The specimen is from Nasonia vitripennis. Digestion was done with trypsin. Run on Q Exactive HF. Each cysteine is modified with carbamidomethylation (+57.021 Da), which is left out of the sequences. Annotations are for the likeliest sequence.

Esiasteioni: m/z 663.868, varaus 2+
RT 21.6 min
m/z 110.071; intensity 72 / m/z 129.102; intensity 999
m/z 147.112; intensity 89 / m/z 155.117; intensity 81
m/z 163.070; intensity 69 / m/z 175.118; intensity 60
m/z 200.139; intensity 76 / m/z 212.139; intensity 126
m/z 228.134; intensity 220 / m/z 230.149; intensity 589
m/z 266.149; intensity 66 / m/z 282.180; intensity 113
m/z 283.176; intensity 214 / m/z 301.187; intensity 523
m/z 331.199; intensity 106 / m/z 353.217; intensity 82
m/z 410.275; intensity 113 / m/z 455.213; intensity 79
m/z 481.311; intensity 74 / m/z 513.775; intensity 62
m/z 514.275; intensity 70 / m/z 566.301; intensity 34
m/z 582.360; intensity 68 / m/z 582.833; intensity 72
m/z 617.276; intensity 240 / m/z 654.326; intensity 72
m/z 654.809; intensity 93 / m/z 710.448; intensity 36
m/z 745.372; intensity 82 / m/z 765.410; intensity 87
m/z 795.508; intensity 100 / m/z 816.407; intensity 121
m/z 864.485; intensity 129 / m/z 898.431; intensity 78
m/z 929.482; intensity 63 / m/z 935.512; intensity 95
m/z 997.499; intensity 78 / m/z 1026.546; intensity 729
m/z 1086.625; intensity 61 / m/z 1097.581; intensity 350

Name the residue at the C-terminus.
Residue: serine (S).

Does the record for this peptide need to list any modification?
No modifications to list.

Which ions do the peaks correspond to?
y10 at 1026.546, b2 at 230.149, b3 at 301.187, y11 at 1097.581, y6 at 617.276, b3-H2O at 283.176, b2-H2O at 212.139, y8 at 816.407, int(APL) at 282.180, int(KAPL) at 410.275, int(APLA) at 353.217, y7 at 745.372, int(PEEV) at 455.213, int(KA) at 200.139, b11²⁺ at 582.833, y10²⁺ isotope at 514.275, y2 at 163.070, b6 at 582.360, y10²⁺ at 513.775, b7 at 710.448

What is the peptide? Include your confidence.
TKAPLAKPEEVGS (prob. 0.99)

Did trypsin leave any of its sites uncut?
The missed-cleavage count is 1, with no cut after K2.

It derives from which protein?
Lethal giant larvae homologue 2 domain-containing protein (A0A7M7H4I0), residues 1200 to 1212; number of other genes with the same peptide: 3.